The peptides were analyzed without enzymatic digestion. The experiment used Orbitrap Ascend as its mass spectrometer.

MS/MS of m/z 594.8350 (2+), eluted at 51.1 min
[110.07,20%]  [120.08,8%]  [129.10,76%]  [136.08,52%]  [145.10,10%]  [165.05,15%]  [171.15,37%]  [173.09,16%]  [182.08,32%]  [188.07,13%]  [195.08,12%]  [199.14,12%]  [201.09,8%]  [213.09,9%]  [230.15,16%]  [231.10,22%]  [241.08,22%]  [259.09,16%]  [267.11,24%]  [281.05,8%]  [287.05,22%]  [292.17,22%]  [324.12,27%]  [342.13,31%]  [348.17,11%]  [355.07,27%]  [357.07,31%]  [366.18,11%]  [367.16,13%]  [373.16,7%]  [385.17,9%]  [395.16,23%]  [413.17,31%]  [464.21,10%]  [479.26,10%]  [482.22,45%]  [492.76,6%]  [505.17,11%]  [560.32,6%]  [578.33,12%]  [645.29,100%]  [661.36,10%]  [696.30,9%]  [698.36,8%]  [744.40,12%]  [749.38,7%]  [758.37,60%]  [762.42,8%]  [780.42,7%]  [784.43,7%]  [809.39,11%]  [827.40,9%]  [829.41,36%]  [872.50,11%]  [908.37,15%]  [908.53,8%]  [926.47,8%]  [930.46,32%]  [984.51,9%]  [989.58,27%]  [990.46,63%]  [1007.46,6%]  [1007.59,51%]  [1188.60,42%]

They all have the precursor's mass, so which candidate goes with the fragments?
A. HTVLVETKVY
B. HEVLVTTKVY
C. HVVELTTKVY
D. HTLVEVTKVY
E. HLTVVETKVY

Option B: HEVLVTTKVY. Matched ions (b and y): 4 for A, 8 for B, 5 for C, 4 for D and 4 for E.

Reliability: almost certain
Fragment assignments: imm. H = 110.07, imm. Y = 136.08, y1 = 182.08, b2 = 267.11, b3-18 = 348.17, b3 = 366.18, b4 = 479.26, b5-18 = 560.32, b5 = 578.33, b6-18 = 661.36, b7-18 = 762.42, b7 = 780.42, b8 = 908.53, b9-18 = 989.58, b9 = 1007.59
Probably co-isolated: EETAIYKGDY [z=2] - b2 = 259.09, y4 = 482.22, y5 = 645.29, y6 = 758.37, y7 = 829.41, y8 = 930.46